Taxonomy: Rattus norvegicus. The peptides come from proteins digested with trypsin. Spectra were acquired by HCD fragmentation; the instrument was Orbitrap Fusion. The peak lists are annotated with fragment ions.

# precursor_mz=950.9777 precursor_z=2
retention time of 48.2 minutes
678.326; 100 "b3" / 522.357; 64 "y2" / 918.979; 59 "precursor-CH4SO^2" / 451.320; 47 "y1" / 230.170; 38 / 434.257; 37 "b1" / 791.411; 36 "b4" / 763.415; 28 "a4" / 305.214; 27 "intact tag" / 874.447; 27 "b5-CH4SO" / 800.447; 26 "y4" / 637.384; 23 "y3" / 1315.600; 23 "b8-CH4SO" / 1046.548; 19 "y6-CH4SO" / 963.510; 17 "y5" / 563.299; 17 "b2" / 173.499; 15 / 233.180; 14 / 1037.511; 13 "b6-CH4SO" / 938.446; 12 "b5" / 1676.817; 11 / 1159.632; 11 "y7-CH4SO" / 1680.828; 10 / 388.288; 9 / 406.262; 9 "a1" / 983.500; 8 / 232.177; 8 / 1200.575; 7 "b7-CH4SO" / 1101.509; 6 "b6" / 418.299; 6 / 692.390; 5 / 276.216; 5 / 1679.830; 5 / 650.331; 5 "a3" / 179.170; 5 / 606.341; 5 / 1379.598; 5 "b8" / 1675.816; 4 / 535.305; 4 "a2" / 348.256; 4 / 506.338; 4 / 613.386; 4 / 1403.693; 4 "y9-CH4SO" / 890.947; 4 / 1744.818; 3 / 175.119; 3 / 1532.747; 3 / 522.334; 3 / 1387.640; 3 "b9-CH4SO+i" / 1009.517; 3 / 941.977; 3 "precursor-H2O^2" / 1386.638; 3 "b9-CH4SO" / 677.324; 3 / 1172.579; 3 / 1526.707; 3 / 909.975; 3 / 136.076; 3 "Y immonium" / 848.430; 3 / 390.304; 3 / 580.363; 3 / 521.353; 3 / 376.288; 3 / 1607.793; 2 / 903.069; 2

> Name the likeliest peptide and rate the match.
[TMTpro]-EEDIM[Oxidation]YYDAK[TMTpro]
ID confidence: firm, 99%
Could also be: none

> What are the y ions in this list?
y1, y2, y3, y4 and y5.

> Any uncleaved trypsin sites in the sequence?
None were missed.

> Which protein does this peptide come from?
Voltage-dependent calcium channel subunit alpha-2/delta-2 (Cacna2d2, Q8CFG6), residues 159 to 168.

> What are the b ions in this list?
b1, b2, b3, b4, b5, b6 and b8.